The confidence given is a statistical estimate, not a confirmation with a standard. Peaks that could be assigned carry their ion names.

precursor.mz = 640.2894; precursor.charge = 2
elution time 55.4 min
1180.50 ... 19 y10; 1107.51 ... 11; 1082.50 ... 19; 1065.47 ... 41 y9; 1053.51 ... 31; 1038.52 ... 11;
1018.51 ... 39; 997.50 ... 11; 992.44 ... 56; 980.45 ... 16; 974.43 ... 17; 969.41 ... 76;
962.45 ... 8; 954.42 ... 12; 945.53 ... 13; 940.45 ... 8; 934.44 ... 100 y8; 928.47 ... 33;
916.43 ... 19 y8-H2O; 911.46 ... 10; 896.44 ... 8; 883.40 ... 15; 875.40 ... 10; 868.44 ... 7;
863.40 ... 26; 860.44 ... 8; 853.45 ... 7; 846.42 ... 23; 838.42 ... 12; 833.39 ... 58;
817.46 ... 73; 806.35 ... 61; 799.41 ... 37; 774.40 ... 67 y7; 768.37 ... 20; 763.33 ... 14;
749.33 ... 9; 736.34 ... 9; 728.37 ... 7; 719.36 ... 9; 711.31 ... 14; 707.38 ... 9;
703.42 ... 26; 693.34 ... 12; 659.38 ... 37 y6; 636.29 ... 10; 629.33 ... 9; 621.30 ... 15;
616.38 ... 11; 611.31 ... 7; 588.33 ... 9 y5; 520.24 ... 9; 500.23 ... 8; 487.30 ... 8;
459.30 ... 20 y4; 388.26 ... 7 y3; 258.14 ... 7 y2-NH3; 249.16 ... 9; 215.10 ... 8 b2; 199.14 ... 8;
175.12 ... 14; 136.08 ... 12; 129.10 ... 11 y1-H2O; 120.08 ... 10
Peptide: VDMC[Carbamidomethyl]DAEALQK
Chance of being right: 99%
Elemental formula: C51H86N14O20S2
Theoretical neutral mass: 1278.5584 Da
Mass error: +4.5 ppm
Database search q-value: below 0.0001
Protein match: UDP-glucose 4-epimerase (BN1205_066850, B9Q7W4)
Protein positions: 79-89
Organism: Toxoplasma gondii
Precursor neutral mass: 1278.564 Da
Order not shown by the fragments: L9-K11

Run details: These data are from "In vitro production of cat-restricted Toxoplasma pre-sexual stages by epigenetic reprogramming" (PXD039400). The study's record names Homo sapiens and Toxoplasma gondii RH. Recorded for this sample: strain: RH AP2XII-1 mAID / AP2XI-2 mAID; material: infected human foreskin fibroblast cells; genotype: AP2XII-1 and AP2XI-2 conditional double knockdown (auxin-inducible degron); treatment: indole-3-acetic acid (AP2 depletion); time: 48 h; medium: DMEM with 10% fetal bovine serum. Protease: trypsin. Mass spectrometer: Q Exactive HF.